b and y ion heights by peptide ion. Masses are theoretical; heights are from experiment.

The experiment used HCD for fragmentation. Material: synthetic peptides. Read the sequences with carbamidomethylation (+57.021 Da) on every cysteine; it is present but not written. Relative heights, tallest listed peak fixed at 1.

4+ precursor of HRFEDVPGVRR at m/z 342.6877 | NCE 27
147.587 | 0.154 = b2(2+)
175.119 | 0.647 = y1
195.459 | 0.049 = y5(3+)
244.159 | 0.056 = y4(2+)
285.643 | 0.131 = b4(2+)
292.685 | 1.000 = y5(2+)
294.167 | 0.074 = b2
342.219 | 0.931 = y6(2+)
343.156 | 0.610 = b5(2+)
392.690 | 0.259 = b6(2+)
399.733 | 0.176 = y7(2+)
410.895 | 0.421 = y10(3+)
464.254 | 0.056 = y8(2+)
469.728 | 0.070 = b8(2+)
537.788 | 0.120 = y9(2+)
685.305 | 0.269 = b5
784.374 | 0.086 = b6

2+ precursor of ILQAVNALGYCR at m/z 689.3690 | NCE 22
175.119 | 0.063 = y1
227.175 | 0.288 = b2
335.150 | 0.165 = y2
355.234 | 0.472 = b3
426.271 | 0.358 = b4
476.737 | 0.011 = y8(2+)
498.213 | 0.157 = y3
512.256 | 0.010 = y9(2+)
525.340 | 0.389 = b5
555.234 | 0.857 = y4
576.285 | 0.939 = y10(2+)
632.827 | 0.222 = y11(2+)
639.382 | 0.088 = b6
668.318 | 0.443 = y5
710.420 | 0.216 = b7
739.356 | 0.307 = y6
823.504 | 0.173 = b8
853.398 | 1.000 = y7
880.525 | 0.040 = b9
952.467 | 0.494 = y8
1023.504 | 0.641 = y9
1043.588 | 0.043 = b10
1151.563 | 0.340 = y10
1203.619 | 0.016 = b11
1264.647 | 0.022 = y11

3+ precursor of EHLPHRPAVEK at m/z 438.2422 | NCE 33
147.113 | 0.270 = y1
267.109 | 0.443 = b2
276.155 | 0.065 = y2
350.211 | 0.038 = y6(2+)
380.193 | 0.183 = b3
418.741 | 0.140 = y7(2+)
434.233 | 0.042 = b7(2+)
467.267 | 1.000 = y8(2+)
523.809 | 0.343 = y9(2+)
543.314 | 0.065 = y5
583.807 | 0.052 = b10(2+)
836.474 | 0.068 = y7

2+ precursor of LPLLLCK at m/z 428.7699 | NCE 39
147.113 | 0.168 = y1
211.144 | 0.577 = b2
307.143 | 1.000 = y2
324.228 | 0.388 = b3
372.228 | 0.211 = y6(2+)
420.228 | 0.450 = y3
437.312 | 0.065 = b4
533.312 | 0.568 = y4
646.396 | 0.356 = y5
743.448 | 0.119 = y6

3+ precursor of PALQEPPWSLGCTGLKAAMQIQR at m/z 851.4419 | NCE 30
169.097 | 0.189 = b2
175.119 | 0.078 = y1
282.181 | 0.113 = b3
410.240 | 0.087 = b4
539.282 | 0.205 = b5
558.321 | 0.026 = y10(2+)
636.335 | 0.030 = b6
817.429 | 0.107 = y15(2+)
817.435 | 0.107 = y7
910.469 | 0.053 = y16(2+)
919.467 | 0.031 = b8
945.530 | 0.040 = y8
958.995 | 0.129 = y17(2+)
1007.522 | 1.000 = y18(2+)
1072.043 | 0.100 = y19(2+)
1115.635 | 0.021 = y10
1119.583 | 0.029 = b10
1136.072 | 0.070 = y20(2+)
1192.614 | 0.038 = y21(2+)
1433.735 | 0.039 = y13

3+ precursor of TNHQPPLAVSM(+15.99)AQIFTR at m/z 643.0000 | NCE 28
175.119 | 0.163 = y1
276.167 | 0.157 = y2
289.638 | 0.020 = b5(2+)
338.164 | 0.149 = b6(2+)
353.157 | 0.106 = b3
368.211 | 0.032 = y6(2+)
394.706 | 0.105 = b7(2+)
423.235 | 0.518 = y3
430.225 | 0.356 = b8(2+)
441.729 | 0.114 = y7(2+)
479.759 | 0.166 = b9(2+)
481.215 | 0.485 = b4
485.245 | 0.306 = y8(2+)
523.275 | 0.111 = b10(2+)
534.779 | 0.082 = y9(2+)
536.319 | 0.474 = y4
570.298 | 0.019 = y10(2+)
578.268 | 0.080 = b5
596.793 | 0.050 = b11(2+)
632.311 | 0.097 = b12(2+)
664.378 | 0.583 = y5
675.366 | 0.023 = y12(2+)
696.340 | 0.078 = b13(2+)
723.892 | 0.155 = y13(2+)
735.415 | 1.000 = y6
752.882 | 0.025 = b14(2+)
788.405 | 0.184 = b7
859.442 | 0.854 = b8
882.450 | 0.391 = y7
958.510 | 0.358 = b9
969.482 | 0.840 = y8
1045.542 | 0.067 = b10
1068.551 | 0.136 = y9
1139.588 | 0.065 = y10

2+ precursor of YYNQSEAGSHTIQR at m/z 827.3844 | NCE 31
175.119 | 0.230 = y1
303.178 | 0.227 = y2
327.134 | 0.397 = b2
399.714 | 0.016 = y7(2+)
416.262 | 0.166 = y3
435.233 | 0.042 = y8(2+)
441.177 | 0.255 = b3
499.754 | 0.035 = y9(2+)
517.309 | 0.289 = y4
543.270 | 0.034 = y10(2+)
569.233 | 0.068 = b10(2+)
569.235 | 0.068 = b4
607.300 | 0.075 = y11(2+)
654.368 | 0.224 = y5
664.321 | 0.362 = y12(2+)
741.400 | 0.183 = y6
745.853 | 0.126 = y13(2+)
798.422 | 0.733 = y7
856.347 | 0.023 = b7
869.459 | 0.753 = y8
998.501 | 0.525 = y9
1085.533 | 1.000 = y10
1137.460 | 0.037 = b10
1213.592 | 0.259 = y11
1238.507 | 0.029 = b11
1327.635 | 0.361 = y12
1490.698 | 0.022 = y13

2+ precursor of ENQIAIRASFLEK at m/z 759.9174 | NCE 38
147.113 | 0.758 = y1
244.093 | 0.363 = b2
276.155 | 0.323 = y2
372.151 | 0.506 = b3
389.239 | 0.226 = y3
482.285 | 0.037 = y8(2+)
485.235 | 0.105 = b4
536.308 | 0.073 = y4
556.273 | 0.100 = b5
623.340 | 0.067 = y5
638.375 | 0.047 = y11(2+)
686.865 | 0.029 = b12(2+)
694.377 | 0.079 = y6
695.396 | 0.090 = y12(2+)
825.458 | 0.122 = b7
850.478 | 0.196 = y7
896.495 | 0.062 = b8
963.562 | 0.211 = y8
983.527 | 0.220 = b9
1034.599 | 1.000 = y9
1130.595 | 0.478 = b10
1147.683 | 0.554 = y10
1243.679 | 0.303 = b11
1275.742 | 0.173 = y11
1372.722 | 0.218 = b12

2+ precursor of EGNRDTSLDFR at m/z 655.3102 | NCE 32
175.119 | 0.071 = y1
187.071 | 0.002 = b2
301.114 | 0.003 = b3
322.187 | 1.000 = y2
337.149 | 0.003 = b6(2+)
437.214 | 0.028 = y3
457.215 | 0.016 = b4
494.720 | 0.003 = b9(2+)
550.298 | 0.012 = y4
572.242 | 0.040 = b5
590.789 | 0.092 = y10(2+)
637.330 | 0.029 = y5
673.290 | 0.003 = b6
738.378 | 0.058 = y6
760.322 | 0.013 = b7
853.405 | 0.039 = y7
873.406 | 0.019 = b8
988.433 | 0.662 = b9
1135.501 | 0.014 = b10